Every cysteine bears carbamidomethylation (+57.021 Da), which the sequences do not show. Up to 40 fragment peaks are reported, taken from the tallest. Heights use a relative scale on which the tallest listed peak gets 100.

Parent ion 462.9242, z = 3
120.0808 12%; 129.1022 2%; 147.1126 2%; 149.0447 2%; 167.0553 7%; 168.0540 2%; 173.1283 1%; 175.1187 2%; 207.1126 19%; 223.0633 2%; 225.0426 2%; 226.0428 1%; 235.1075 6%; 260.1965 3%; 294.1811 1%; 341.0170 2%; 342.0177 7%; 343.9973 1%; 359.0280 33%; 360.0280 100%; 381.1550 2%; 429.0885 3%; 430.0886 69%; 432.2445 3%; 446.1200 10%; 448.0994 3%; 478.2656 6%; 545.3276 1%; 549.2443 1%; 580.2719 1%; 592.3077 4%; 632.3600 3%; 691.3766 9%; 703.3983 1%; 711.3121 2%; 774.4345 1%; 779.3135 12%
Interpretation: AGLEK[GG]AASIGDLK
Confidence: probable
Mods: a diglycine remnant of ubiquitin on K5 | Elemental formula: C59H103N17O21 | Matched intensity: 7% | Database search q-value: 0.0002 | Source protein: Probable phosphate transport protein mir1 (A0A0F7SRC9) | Residues: 39-51 | Species: Phaffia rhodozyma | Residues the ladder does not order: A1-K5, G10-D11
Peak assignments: 129.1022 y1-H2O, 147.1126 y1, 260.1965 y2, 432.2445 y4, 478.2656 b9²⁺, 545.3276 y5, 632.3600 y6, 703.3983 y7, 774.4345 y8

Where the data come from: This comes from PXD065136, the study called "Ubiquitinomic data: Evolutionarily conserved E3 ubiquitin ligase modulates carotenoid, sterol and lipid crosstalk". The biological source of the sample is Phaffia rhodozyma. The sample: strain: CBS 6938; material: cells; time: 12 h culture; extract: K-ε-GG ubiquitin remnant peptide enrichment. Proteins were cut into peptides with trypsin. Precursors were fragmented using HCD; instrument: Q Exactive HF-X.